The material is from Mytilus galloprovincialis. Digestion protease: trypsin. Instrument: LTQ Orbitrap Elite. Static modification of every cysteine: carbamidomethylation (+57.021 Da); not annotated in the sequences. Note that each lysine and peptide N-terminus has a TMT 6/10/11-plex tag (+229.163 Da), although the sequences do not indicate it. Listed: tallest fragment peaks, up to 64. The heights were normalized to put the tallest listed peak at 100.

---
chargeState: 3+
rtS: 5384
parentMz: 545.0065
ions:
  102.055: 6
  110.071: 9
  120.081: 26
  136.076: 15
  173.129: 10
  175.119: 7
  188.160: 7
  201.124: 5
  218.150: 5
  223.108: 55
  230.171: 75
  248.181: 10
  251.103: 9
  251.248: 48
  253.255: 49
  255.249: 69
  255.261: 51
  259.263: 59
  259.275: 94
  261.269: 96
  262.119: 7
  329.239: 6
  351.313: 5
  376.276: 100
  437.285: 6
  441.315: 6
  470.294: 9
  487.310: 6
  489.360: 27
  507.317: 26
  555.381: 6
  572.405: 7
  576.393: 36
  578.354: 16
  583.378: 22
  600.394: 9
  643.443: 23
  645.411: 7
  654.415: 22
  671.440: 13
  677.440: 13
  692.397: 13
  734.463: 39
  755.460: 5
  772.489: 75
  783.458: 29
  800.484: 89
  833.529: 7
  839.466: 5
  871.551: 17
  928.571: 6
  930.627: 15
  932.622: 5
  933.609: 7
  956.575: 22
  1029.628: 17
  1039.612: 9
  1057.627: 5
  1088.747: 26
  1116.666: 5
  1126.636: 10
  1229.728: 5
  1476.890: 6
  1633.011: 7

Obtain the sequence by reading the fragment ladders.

At charge 3+, a precursor m/z of 545.0065 gives a neutral mass of 1631.998 Da.

In the y series, reading runs from the C-terminus and begins at water plus a proton (19.018):
y1 376.276: +357.258 = K(+229.16)
y2 489.360: +113.084 = L/I
y3 576.393: +87.033 = S
y4 677.440: +101.047 = T
y5 734.463: +57.023 = G
y6 833.529: +99.066 = V
From the last y ion to the whole peptide (MH+): 799.48 = an open gap

The b-ion series, read from the N-terminus, with a start of 1.007 (one proton):
b? 671.440: +670.433 = an open gap
b? 800.484: +129.044 = E
b? 956.575: +156.091 = maybe R, or G + V; order not shown
b? 1057.627: +101.052 = T
Last b ion to MH+ minus water: 557.37 = an open gap

Putting the steps together: {670.433}EVGTSLK. This is not a full sequence. L stands for leucine or isoleucine, which have the same mass.

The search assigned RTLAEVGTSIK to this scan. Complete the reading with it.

- (tmt)-RTLA: calculated 670.433, observed 670.433
Calculated mass 1631.998 Da; observed 1631.998 Da.

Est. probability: 99%
Annotation: imm(E) 102.055, tag ion 230.171, y1 376.276, b2-NH3 470.294, y2 489.360, a3 572.405, y3 576.393, b3-NH3 583.378, a4 643.443, b4-NH3 654.415, b4 671.440, y4 677.440, y5 734.463, a5 772.489, b5-NH3 783.458, b5 800.484, y6 833.529, b7 956.575, a8 1029.628, b8-H2O 1039.612, b8 1057.627, b9-H2O 1126.636, y10-H2O 1229.728, precursor 1633.011